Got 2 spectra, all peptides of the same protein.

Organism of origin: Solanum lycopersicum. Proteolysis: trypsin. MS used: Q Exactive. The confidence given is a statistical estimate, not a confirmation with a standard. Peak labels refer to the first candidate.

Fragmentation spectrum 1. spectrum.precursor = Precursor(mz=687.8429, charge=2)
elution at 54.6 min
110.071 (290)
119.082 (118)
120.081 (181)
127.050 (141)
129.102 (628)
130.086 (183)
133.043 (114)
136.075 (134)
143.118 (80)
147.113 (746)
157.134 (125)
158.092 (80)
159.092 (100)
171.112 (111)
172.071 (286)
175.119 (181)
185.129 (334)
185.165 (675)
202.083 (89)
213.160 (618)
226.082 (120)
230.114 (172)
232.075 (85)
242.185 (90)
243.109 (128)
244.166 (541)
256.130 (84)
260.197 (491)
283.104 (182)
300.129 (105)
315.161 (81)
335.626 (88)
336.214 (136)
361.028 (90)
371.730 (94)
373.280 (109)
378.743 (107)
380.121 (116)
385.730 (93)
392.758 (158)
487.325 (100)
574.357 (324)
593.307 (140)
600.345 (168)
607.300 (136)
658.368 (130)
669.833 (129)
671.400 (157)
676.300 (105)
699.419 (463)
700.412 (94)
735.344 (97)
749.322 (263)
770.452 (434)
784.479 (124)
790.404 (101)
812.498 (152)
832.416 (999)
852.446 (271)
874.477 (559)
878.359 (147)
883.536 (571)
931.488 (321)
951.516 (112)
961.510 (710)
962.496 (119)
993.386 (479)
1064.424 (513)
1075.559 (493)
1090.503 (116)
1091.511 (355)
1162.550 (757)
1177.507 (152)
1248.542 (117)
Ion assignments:
147.113	y1 +K
260.197	y2 +L
373.280	y3 +I
487.325	y4 +N
574.357	y5 +S
874.477	y7 +WN
961.510	y8 +S
1075.559	y9 +N
172.071	b2 +GN
300.129	b3 +Q
129.102	y1-18
130.086	y1-17
242.185	y2-18
593.307	y10-18^2
283.104	b3-17
159.092	immonium W
Interpretation: GNQNSWNSNILK [near certain]
Likely co-fragmented peptide: AHGNAVGLPTEDDMGNSEVGHNALGAGR, charge 4, m/z 687.32; its peaks: y1 175.119, y7 658.368, y9 852.446, y10 951.516, b12 1162.550

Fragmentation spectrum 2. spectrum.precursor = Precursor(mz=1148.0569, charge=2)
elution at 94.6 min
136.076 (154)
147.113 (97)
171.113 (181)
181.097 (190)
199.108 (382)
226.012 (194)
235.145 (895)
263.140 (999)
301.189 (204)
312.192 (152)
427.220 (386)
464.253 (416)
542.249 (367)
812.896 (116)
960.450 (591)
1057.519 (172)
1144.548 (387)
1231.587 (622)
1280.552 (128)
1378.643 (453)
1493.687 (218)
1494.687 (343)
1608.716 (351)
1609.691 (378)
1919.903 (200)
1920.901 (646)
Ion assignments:
147.113	y1 +K
301.189	y3 +GP
464.253	y4 +Y
1057.519	y9
1144.548	y10 +S
1231.587	y11 +S
1378.643	y12 +F
1493.687	y13 +D
1608.716	y14 +D
1919.903	y17 +PTL
960.450	y17^2
263.140	b2 +YV
235.145	a2
171.113	PT-28 internal
181.097	PT-18 internal
199.108	PT internal
312.192	IPT internal
427.220	PTLD internal
542.249	PTLDD internal
136.076	immonium Y
1494.687	y13 isotope
Interpretation: YVIPTLDDFSSTDYTIYGPK [near certain]

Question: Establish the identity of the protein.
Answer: UDP-glucose:glycoprotein glucosyltransferase (A0A3Q7EQ66).